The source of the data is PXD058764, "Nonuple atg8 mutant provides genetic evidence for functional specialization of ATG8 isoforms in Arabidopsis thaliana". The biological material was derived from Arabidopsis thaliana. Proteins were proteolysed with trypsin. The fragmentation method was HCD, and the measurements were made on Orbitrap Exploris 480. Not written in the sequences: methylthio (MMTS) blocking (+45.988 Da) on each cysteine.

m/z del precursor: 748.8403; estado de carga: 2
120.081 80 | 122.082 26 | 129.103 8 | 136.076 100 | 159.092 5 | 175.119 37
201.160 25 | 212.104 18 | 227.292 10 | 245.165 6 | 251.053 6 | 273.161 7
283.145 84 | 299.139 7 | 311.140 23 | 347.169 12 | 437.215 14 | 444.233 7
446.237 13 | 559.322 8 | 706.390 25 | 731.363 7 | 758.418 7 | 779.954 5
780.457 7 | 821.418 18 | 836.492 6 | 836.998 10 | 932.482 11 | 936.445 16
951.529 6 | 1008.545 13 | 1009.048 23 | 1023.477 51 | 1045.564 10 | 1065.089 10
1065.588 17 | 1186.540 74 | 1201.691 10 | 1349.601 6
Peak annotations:
175.119	y1
347.169	y3
446.237	y4
559.322	y5
706.390	y6
821.418	y7
936.445	y8
1023.477	y9
1186.540	y10
1349.601	y11
311.140	b2
283.145	a2
120.081	immonium F
136.076	immonium Y
Possible peptides:
1. FYYSDDFLVGDR (firm, 99%)
PTMs: none
Precursor mass error: +2.7 ppm
Share of listed intensity explained: 66%
Backbone bonds with an ion: 10 of 11
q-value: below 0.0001
Protein: F9D12.8 protein (F9D12.8, O81493)